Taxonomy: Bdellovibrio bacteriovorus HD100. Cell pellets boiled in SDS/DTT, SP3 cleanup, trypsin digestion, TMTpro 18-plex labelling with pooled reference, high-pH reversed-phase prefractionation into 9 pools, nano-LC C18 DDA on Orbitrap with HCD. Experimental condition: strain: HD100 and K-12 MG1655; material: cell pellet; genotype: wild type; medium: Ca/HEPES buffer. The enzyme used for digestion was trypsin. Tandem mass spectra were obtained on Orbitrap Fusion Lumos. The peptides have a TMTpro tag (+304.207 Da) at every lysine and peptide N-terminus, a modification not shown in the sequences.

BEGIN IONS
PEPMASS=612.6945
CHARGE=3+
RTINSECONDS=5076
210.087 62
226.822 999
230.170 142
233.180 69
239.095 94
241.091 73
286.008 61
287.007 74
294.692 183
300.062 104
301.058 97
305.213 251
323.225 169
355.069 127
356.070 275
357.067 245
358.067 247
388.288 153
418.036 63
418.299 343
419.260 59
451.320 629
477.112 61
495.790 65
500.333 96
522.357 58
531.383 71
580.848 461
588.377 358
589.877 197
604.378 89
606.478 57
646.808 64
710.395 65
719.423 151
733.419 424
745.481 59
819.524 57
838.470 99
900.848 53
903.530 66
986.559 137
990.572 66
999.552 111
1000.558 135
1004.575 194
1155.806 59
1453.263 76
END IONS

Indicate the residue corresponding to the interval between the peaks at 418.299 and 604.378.
The match is tryptophan (W): gap 186.079, residue mass 186.079.

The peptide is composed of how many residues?
It has 10 residues.

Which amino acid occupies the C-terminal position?
K (lysine).

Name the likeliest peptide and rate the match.
1) LWEIGTIMHK, confident, 99%

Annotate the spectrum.
294.692 y2++; 305.213 cleaved tag; 418.299 b1; 451.320 y1; 495.790 y6++; 588.377 y2; 604.378 b2; 719.423 y3; 733.419 b3; 903.530 b5; 986.559 b6-H2O; 990.572 y6; 1004.575 b6

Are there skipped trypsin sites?
No site was missed.